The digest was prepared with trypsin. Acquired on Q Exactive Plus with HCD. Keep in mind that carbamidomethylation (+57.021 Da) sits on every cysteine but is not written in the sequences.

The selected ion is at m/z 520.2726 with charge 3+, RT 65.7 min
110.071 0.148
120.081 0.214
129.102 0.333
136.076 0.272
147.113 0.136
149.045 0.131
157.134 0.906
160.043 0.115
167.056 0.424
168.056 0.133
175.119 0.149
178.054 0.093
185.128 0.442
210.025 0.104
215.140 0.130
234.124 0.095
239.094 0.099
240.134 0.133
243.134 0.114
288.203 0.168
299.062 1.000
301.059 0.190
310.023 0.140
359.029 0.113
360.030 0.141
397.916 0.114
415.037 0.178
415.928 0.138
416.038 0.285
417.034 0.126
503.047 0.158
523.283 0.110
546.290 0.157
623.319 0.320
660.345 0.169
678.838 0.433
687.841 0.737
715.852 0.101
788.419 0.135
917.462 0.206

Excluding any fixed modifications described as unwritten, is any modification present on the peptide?
The answer is no.

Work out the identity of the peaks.
157.134 -> a(2) | 175.119 -> y(1) | 185.128 -> b(2) | 215.140 -> LE-CO internal | 243.134 -> LE internal | 288.203 -> y(2) | 523.283 -> y(8)²⁺ | 546.290 -> y(4) | 623.319 -> y(10)²⁺ | 678.838 -> y(11)-H2O²⁺ | 687.841 -> y(11)²⁺ | 788.419 -> y(6) | 917.462 -> y(7)

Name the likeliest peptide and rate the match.
ALEAEKEELEELR, near certain, 99%

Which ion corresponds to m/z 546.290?
The ion observed at m/z 546.290 is y(4). It represents the last 4 residues (EELR), charge 1+.

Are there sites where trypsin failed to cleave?
The enzyme failed to cut after K6, giving a count of 1.

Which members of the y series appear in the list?
y1, y2, y4, y6, y7, y8, y10 and y11.